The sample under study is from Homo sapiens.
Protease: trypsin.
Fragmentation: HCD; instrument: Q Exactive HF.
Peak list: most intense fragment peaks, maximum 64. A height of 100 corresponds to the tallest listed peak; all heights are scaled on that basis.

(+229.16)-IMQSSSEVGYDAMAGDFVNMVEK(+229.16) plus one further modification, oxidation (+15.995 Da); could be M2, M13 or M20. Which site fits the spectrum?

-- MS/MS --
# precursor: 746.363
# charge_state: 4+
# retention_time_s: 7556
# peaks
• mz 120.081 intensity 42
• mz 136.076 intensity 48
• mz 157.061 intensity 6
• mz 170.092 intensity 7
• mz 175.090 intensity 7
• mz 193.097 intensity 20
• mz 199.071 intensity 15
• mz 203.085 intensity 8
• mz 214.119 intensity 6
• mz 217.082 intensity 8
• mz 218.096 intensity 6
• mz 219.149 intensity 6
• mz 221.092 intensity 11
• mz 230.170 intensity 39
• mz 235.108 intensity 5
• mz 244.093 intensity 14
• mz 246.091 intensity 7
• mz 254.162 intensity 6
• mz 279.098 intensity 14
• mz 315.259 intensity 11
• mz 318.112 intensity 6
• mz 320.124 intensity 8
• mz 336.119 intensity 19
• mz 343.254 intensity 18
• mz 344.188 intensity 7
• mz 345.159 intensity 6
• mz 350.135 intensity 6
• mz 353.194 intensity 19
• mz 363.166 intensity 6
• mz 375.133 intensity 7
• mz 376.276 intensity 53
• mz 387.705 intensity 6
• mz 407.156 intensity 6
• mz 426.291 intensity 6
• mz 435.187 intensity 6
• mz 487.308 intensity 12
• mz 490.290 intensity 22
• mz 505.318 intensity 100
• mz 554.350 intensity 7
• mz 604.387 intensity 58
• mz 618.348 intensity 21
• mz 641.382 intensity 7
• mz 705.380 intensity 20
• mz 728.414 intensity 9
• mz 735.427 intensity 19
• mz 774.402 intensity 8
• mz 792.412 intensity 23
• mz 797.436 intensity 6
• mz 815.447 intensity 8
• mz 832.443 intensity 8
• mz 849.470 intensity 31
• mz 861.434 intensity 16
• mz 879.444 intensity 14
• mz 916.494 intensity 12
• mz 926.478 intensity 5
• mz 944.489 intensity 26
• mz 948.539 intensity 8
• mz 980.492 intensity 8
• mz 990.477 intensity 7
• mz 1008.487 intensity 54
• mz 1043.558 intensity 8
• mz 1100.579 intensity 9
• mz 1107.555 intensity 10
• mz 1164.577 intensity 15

Agreement with b2 at 490.290, b5 at 792.412 and b7 at 1008.487 is found for M2 but not for M13. Placement on M2 fits b5 at 792.412, y5 at 849.470 and b7 at 1008.487; placement on M20 does not. (+229.16)-IM(+15.99)QSSSEVGYDAMAGDFVNMVEK(+229.16), with M2 as the site.

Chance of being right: 0.99
Peak identities: [(120.081, "immonium F"), (136.076, "immonium Y"), (175.090, "int AM-CO"), (193.097, "int GY-CO"), (199.071, "int SE-H2O"), (203.085, "int AM"), (214.119, "int VN"), (217.082, "int SE"), (218.096, "int NM-CO"), (221.092, "int GY"), (230.170, "intact tag"), (244.093, "int AGD"), (246.091, "int NM"), (279.098, "int YD"), (315.259, "a1"), (318.112, "int DAM"), (320.124, "int GDF"), (336.119, "int GYD"), (343.254, "b1"), (345.159, "int VNM"), (350.135, "int YDA"), (375.133, "int MAGD"), (376.276, "y1"), (407.156, "int GYDA"), (426.291, "b2-CH4SO"), (435.187, "int VGYD"), (487.308, "y2-H2O"), (490.290, "b2"), (505.318, "y2"), (554.350, "b3-CH4SO"), (604.387, "y3"), (618.348, "b3"), (641.382, "b4-CH4SO"), (705.380, "b4"), (728.414, "b5-CH4SO"), (735.427, "y4"), (774.402, "b5-H2O"), (792.412, "b5"), (815.447, "b6-CH4SO"), (832.443, "y5-NH3"), (849.470, "y5"), (861.434, "b6-H2O"), (879.444, "b6"), (944.489, "b7-CH4SO"), (948.539, "y6"), (980.492, "a7"), (990.477, "b7-H2O"), (1008.487, "b7"), (1043.558, "b8-CH4SO"), (1100.579, "b9-CH4SO"), (1107.555, "b8"), (1164.577, "b9")]